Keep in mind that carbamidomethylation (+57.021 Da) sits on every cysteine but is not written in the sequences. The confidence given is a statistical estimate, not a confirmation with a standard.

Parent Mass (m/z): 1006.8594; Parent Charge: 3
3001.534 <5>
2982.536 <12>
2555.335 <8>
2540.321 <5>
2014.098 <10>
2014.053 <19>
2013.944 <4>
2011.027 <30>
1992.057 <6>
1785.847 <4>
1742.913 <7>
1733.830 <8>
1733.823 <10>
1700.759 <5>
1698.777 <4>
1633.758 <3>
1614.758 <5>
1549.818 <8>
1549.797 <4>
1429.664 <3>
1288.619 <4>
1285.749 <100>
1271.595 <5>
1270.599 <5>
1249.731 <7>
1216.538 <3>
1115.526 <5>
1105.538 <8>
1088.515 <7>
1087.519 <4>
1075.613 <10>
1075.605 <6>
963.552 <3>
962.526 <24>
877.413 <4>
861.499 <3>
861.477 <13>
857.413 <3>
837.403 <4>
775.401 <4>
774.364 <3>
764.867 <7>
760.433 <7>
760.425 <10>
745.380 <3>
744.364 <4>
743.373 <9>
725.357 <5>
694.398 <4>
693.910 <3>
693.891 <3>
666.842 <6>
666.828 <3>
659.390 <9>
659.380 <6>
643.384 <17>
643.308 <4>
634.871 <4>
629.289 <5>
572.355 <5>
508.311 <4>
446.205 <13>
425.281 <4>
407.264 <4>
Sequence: LCATPTVNTFNLNDATPLITTTSNAVLR (good)
PTMs: only the fixed ones | Elemental formula: C130H216N36O44S | Matched intensity: 51% | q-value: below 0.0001 | Precursor neutral mass: 3017.556 Da | Stretches of unproven order: L1-T4, P5-V7, T9-F10, N11-A15, P17-L18, N24-R28
Assignments:
ion	m/z
b4	446.205
y5	572.355
y12-NH3²⁺	634.871
y12²⁺	643.384
y6	659.380
y13²⁺	693.910
b7-H2O	725.357
b7	743.373
y7	760.433
b8	857.413
y8	861.477
y9	962.526
y10	1075.613
b10-H2O	1087.519
b10-NH3	1088.515
b10	1105.538
y12	1285.749
b13-NH3	1429.664
b15-H2O	1614.758
b16	1733.823
y24-H2O	2555.335

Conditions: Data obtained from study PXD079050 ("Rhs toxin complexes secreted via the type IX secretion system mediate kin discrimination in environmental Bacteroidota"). The sample was sourced from Chryseobacterium nematophagum. The sample: material: culture supernatant (secreted proteins); genotype: wild type; time: overnight culture; extract: TCA precipitation. Peptides were produced with trypsin as the protease. Run on timsTOF HT.